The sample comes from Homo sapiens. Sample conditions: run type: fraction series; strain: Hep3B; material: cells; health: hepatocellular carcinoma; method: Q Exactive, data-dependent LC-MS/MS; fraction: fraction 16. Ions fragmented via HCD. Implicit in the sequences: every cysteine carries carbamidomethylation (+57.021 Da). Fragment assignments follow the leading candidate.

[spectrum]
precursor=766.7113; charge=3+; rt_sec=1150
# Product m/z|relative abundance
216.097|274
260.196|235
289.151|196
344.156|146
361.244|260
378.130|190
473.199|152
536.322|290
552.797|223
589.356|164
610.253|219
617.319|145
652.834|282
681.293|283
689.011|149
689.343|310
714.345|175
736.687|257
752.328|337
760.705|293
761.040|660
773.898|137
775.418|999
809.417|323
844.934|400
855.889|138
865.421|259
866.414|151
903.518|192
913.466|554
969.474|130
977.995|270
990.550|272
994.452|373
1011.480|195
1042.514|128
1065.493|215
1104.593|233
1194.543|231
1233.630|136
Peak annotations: y2 at 260.20; y3 at 361.24; y5 at 589.36; y7 at 775.42; y8 at 903.52; y9 at 990.55; y10 at 1104.59; y10++ at 552.80; y11 at 1233.63; y11++ at 617.32; y12++ at 652.83; y14++ at 773.90; y15++ at 809.42; y16++ at 844.93; y17++ at 913.47; y18++ at 978.00; b2 at 216.10; b3 at 344.16; b4 at 473.20; b5 at 610.25; b6 at 681.29; b7 at 752.33; b8 at 865.42; b9 at 994.45; b10 at 1065.49; b11 at 1194.54; y18-NH3++ at 969.47; prec-H2O+++ at 760.71; prec-NH3+++ at 761.04
Leading candidate: TNQEHAALEAENSKGEVETLK
Confidence in the match: 99%
Elemental formula: C95H156N28O38; Theoretical neutral mass: 2297.1135 Da; Intensity explained: 79%; From protein: Centromere protein F (CENPF, P49454); Residues: 2350-2370; Taxon: Homo sapiens; Precursor neutral mass: 2297.112 Da